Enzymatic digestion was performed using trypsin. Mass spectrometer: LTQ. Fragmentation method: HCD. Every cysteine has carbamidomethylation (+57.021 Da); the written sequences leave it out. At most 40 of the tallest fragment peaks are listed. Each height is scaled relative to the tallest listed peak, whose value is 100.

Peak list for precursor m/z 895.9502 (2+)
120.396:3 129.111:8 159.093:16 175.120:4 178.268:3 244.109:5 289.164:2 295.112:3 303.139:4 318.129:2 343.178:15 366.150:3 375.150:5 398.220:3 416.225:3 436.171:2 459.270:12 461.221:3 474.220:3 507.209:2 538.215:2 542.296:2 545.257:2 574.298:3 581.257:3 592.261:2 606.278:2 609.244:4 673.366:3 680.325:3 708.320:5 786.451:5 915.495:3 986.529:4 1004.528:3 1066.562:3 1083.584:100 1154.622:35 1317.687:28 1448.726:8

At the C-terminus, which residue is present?
The residue is arginine (R).

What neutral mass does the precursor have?
1789.886 Da, obtained as 2 × (m/z − 1.00728).

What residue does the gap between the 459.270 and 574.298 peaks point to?
Between the peaks lies a gap of 115.028, matching aspartate (D), for which the residue mass is 115.027.

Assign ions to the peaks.
175.120 [y1]; 289.164 [y2]; 459.270 [y4]; 574.298 [y5]; 673.366 [y6]; 786.451 [y7]; 915.495 [y8]; 986.529 [y9]; 1083.584 [y10]; 542.296 [y10++]; 1154.622 [y11]; 1317.687 [y12]; 1448.726 [y13]; 343.178 [b3]; 474.220 [b4]; 708.320 [b6]; 1066.562 [y10-NH3]; 680.325 [a6]; 244.109 [internal-GW]; 295.112 [internal-MY]; 318.129 [internal-WM]; 366.150 [internal-MYA]; 375.150 [internal-GWM]; 538.215 [internal-GWMY]; 159.093 [imm(W)]

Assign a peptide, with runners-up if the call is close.
- VGWMYAPAEIVDAVNR: secure